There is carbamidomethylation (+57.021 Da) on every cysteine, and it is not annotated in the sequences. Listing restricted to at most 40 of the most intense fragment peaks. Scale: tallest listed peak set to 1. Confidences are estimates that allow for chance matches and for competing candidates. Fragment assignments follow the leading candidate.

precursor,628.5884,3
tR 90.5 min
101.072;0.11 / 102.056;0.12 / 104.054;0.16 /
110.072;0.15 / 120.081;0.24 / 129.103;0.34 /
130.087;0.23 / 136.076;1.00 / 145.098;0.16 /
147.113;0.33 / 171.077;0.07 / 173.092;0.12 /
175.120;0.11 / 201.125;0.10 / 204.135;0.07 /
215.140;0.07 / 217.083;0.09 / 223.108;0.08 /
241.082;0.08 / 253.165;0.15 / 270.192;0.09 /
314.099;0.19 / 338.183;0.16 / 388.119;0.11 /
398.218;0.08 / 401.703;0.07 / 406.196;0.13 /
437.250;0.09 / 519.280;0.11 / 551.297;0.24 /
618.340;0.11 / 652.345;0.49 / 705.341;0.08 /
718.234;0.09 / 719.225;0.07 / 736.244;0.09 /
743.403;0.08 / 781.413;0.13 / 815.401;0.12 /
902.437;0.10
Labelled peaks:
101.072 a1
102.056 immonium E
104.054 immonium M
136.076 immonium Y
175.120 y1
217.083 int(TD)
241.082 b2-NH3
338.183 y2
388.119 b3-NH3
437.250 y3
551.297 y4
652.345 y5
718.234 b6-H2O
719.225 b6-NH3
736.244 b6
815.401 y6
902.437 y7
Candidate sequences: {"QEM[Oxidation]TDDMDSYTNVYR": 0.99}
Error: +4.5 ppm; Backbone bonds with an ion: 8 of 14; Order not shown by the fragments: Q1-D6, M7-D8

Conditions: Material from Homo sapiens was analysed. Recorded for this sample: method: Q Exactive, LC-MS/MS. Digest: trypsin. Peptide fragmentation: HCD.